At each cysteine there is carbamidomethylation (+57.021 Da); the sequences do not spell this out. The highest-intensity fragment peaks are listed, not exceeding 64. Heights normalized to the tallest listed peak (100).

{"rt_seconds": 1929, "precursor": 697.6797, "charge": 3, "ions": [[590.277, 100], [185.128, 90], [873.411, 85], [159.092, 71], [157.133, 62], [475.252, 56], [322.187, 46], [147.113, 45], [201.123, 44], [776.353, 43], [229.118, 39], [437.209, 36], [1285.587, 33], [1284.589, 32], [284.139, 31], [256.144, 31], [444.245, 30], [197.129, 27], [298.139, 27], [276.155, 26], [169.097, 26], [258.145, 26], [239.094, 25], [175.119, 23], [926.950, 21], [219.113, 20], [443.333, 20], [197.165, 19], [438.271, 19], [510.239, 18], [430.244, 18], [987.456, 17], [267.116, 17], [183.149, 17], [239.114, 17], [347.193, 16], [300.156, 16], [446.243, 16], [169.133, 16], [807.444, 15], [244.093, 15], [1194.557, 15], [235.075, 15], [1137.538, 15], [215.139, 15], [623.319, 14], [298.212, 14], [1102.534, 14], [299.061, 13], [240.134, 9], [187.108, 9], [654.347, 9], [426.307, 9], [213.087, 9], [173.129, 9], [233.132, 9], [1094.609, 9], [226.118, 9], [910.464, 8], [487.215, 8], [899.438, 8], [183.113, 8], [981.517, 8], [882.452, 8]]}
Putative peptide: IALSM(ox)KFPAENPWN(deam)GAAEK
Chance of being right: 0.99
PTMs: oxidation on M5 and deamidation on N14
Elemental formula: C94H143N23O29S
Theoretical neutral mass: 2090.0143 Da
Bonds covered: 11 of 18
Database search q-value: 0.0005
Protein: 30S ribosomal protein S1 (rps1, C7GDH9)
Taxon: Roseburia intestinalis
Measured neutral mass: 2090.017 Da
Residues whose order the peaks leave open: I1-A2, S4-F7, P8-E10, G15-A16
Ions assigned: 147.113 [y1] | 157.133 [a2] | 159.092 [immonium W] | 169.097 [internal PA] | 173.129 [internal LS-CO] | 183.113 [internal LS-H2O] | 185.128 [b2] | 201.123 [internal LS] | 235.075 [internal SM(ox)] | 244.093 [internal EN] | 256.144 [internal PW-CO] | 258.145 [y2-H2O] | 276.155 [y2] | 284.139 [internal PW] | 298.139 [internal PAE] | 298.212 [b3] | 347.193 [y3] | 437.209 [y8^2] | 475.252 [y5] | 510.239 [internal SM(ox)KF] | 590.277 [y6] | 776.353 [y7] | 807.444 [b7] | 873.411 [y8] | 899.438 [b17-H2O^2] | 987.456 [y9] | 1284.589 [y12] | 1285.587 [y12 isotope]

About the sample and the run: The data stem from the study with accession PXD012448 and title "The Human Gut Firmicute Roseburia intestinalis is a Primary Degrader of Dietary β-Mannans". Organism of origin: Roseburia intestinalis L1-82. Sample details: strain: L1-82; genome: PRJNA30005; medium: YCFA with 0.5% acetylated galactoglucomannan; time: mid-exponential phase. Proteolysis was carried out with trypsin. Fragment spectra were generated by HCD and measured on Q Exactive.